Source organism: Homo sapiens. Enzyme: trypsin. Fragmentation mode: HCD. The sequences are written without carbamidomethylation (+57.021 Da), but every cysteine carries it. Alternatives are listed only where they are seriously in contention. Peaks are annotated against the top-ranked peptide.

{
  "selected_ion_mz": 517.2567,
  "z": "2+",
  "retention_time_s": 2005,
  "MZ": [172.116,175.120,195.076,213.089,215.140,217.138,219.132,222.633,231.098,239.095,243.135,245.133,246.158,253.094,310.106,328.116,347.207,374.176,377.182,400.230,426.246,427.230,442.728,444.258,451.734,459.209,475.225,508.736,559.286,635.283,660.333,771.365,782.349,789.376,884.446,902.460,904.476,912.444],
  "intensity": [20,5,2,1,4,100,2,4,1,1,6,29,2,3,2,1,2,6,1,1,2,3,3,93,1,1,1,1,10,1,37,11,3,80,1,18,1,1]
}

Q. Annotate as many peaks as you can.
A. {"175.120": "y1", "246.158": "y2", "347.207": "y3", "444.258": "y4", "222.633": "y4^2+", "559.286": "y5", "660.333": "y6", "789.376": "y7", "902.460": "y8", "451.734": "y8^2+", "245.133": "b2", "374.176": "b3", "475.225": "b4", "426.246": "y4-H2O", "427.230": "y4-NH3", "771.365": "y7-H2O", "884.446": "y8-H2O", "442.728": "y8-H2O^2+", "217.138": "a2", "508.736": "precursor-NH3^2+", "213.089": "internal DP", "215.140": "internal LQ(+0.98)-CO", "231.098": "internal Q(+0.98)T", "243.135": "internal LQ(+0.98)", "459.209": "internal LQ(+0.98)TD"}

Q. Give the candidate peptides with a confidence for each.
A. MLQ(+0.98)TDPTAR (0.99)

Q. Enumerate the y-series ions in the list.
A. y1, y2, y3, y4, y5, y6, y7 and y8.

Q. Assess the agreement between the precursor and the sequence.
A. The mass error is +7.6 ppm, as the calculated m/z is 517.2528.

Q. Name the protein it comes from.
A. Serine/threonine-protein kinase PLK1 (PLK1, P53350), residues 285 to 293.